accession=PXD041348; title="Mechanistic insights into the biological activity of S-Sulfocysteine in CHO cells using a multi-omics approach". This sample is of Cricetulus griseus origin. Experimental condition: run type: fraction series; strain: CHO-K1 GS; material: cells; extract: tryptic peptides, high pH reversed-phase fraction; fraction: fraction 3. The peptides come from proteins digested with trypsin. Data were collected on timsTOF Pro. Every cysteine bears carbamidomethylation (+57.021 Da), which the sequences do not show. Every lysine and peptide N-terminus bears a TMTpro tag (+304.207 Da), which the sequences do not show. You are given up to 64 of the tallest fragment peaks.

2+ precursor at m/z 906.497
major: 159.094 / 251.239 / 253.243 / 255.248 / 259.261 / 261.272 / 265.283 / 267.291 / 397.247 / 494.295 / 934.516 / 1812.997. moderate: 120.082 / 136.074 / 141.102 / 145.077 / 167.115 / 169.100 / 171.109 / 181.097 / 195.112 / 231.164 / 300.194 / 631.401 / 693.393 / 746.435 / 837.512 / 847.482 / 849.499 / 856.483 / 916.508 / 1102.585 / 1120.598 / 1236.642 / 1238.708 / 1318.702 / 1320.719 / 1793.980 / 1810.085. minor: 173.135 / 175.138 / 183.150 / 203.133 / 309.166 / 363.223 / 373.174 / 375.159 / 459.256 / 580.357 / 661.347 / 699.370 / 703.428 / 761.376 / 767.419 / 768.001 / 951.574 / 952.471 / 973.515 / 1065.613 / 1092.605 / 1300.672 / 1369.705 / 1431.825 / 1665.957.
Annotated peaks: 300.194 y3 +PAL, 397.247 y4 +P, 494.295 y5 +P, 631.401 b3 +NVL, 746.435 b4 +D, 847.482 b5 +T, 934.516 b6 +S, 1120.598 b7 +W, 1318.702 b9 +PT, 916.508 b6-H2O, 1102.585 b7-H2O, 1300.672 b9-H2O, 1092.605 a7, 159.094 imm W
Potential peptides:
1. NVLDTSWPTPPPAL 99%
Chemical formula: C78[13C]7H131N17[15N]2O24 | Monoisotopic mass: 1810.9790 Da | Intensity explained: 30% | Bonds covered: 8 of 13 | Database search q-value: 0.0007 | Observed mass: 1810.979 Da | Peptide ends: one end was not made by the enzyme | Residues whose order the peaks leave open: N1-L3, P8-T9, P12-L14